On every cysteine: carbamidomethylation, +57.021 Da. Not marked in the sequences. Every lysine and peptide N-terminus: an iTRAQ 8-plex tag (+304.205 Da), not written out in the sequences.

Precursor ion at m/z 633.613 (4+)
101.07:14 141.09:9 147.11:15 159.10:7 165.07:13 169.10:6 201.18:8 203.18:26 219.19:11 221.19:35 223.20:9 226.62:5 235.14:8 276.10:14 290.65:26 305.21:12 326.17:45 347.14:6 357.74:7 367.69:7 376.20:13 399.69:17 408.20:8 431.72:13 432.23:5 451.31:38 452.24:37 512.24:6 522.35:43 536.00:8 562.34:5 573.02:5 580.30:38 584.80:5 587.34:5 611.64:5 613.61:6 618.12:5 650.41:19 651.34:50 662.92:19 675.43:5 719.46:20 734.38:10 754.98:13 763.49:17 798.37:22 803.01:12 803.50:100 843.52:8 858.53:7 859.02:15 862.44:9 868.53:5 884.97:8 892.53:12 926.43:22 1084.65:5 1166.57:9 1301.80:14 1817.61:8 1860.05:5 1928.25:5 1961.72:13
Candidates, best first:
#1 M(ox)QAM(ox)QPAIKELQAK | firm, 99%
Formula: C89[13C]21H191N28[15N]3O31S2 | Bond coverage: 13 of 13 | Neutral mass: 2530.423 Da
Fragment ions:
m/z 451.31: y1
m/z 522.35: y2
m/z 650.41: y3
m/z 763.49: y4
m/z 892.53: y5
m/z 662.92: y6(2+)
m/z 719.46: y7(2+)
m/z 754.98: y8(2+)
m/z 803.50: y9(2+)
m/z 536.00: y9(3+)
m/z 452.24: b1
m/z 580.30: b2
m/z 651.34: b3
m/z 798.37: b4
m/z 926.43: b5
m/z 884.97: b10(2+)
m/z 858.53: y10-H2O(2+)
m/z 859.02: y10-NH3(2+)
m/z 587.34: b3-CH4SO
m/z 734.38: b4-CH4SO
m/z 862.44: b5-CH4SO
m/z 169.10: PA internal
m/z 276.10: M(ox)Q internal
m/z 347.14: QAM(ox) internal
m/z 562.34: KE internal
m/z 675.43: IKE internal
m/z 843.52: PAIKE internal
m/z 101.07: Imm-Q
m/z 305.21: intact tag

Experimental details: The biological source of the sample is Phaeodactylum tricornutum. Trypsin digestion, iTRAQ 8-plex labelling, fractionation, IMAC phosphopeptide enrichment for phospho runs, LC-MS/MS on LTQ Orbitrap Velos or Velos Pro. Sample conditions: material: cells; fraction: fraction 3. These spectra were measured on LTQ Orbitrap Velos.